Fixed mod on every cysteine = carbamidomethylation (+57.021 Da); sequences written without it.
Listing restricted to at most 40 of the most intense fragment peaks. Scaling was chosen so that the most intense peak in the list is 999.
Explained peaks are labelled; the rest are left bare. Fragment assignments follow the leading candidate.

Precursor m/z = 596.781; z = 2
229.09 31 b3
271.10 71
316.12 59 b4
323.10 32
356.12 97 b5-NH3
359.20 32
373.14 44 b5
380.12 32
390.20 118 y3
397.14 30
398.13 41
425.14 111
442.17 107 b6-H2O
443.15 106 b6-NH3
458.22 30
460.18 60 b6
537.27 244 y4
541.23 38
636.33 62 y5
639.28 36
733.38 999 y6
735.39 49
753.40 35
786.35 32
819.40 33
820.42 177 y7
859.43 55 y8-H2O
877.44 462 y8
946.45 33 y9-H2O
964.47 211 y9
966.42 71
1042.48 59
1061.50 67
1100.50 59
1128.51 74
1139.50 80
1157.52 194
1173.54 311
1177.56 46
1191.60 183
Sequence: GGNSGSPVFNEK
Posterior probability: 99%
Formula: C50H77N15O19; Cleavages seen: 7 of 11; From protein: Glutamyl endopeptidase (sspA, P0C1U8); Taxon: Staphylococcus aureus; Observed mass: 1191.547 Da

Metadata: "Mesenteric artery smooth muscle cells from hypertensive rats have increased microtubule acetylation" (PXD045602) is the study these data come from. Species of origin: Rattus norvegicus. Recorded for this sample: material: mesenteric artery; extract: anti-acetylated tubulin immunoprecipitation, trypsin and Glu-C digest. enzyme=trypsin. The measurements were made on timsTOF Pro. Fragment m/z values are singly charged equivalents where a charge could be assigned, and as recorded otherwise.